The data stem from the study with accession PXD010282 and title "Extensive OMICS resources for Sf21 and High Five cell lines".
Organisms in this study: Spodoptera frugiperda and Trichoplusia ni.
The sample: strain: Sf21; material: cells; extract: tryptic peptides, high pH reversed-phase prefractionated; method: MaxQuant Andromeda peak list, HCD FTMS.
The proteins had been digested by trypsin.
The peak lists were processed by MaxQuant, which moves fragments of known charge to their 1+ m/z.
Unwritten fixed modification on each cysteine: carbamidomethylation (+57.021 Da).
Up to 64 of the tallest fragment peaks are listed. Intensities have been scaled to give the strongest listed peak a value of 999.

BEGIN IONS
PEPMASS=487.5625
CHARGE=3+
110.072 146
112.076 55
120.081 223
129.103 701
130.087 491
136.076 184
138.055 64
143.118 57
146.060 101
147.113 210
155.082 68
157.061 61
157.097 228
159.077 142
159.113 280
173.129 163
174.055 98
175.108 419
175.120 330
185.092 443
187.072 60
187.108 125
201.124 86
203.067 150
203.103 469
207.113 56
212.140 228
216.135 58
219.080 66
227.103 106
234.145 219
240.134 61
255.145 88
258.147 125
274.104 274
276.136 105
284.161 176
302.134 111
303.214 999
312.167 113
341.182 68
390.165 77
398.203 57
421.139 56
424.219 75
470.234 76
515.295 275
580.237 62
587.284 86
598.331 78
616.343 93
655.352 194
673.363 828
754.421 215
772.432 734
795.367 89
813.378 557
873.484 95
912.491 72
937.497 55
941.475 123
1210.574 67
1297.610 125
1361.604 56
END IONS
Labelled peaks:
129.103	y1-H2O
130.087	y1-NH3
136.076	imm Y
147.113	y1
159.113	a2
187.108	b2
216.135	y2-H2O
234.145	y2
274.104	int(SDA)
302.134	b3
390.165	int(PEY)
421.139	int(SDAM[Oxidation])
424.219	y3
580.237	int(PEYW[Trp->Kynurenin])
587.284	y4
795.367	y6-H2O
813.378	y6
941.475	y7
1210.574	y10-CH4SO
1297.610	y11-CH4SO
1361.604	y11
Best match: VSDAM[Oxidation]KPEYW[Trp->Kynurenin]SK (very likely)
Modified residues: oxidation on M5 and oxidation to kynurenine on W10; Formula: C64H97N15O22S; Mass error: +0.2 ppm; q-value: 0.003; Order not fixed by the main ion series: A4-M5, P7-E8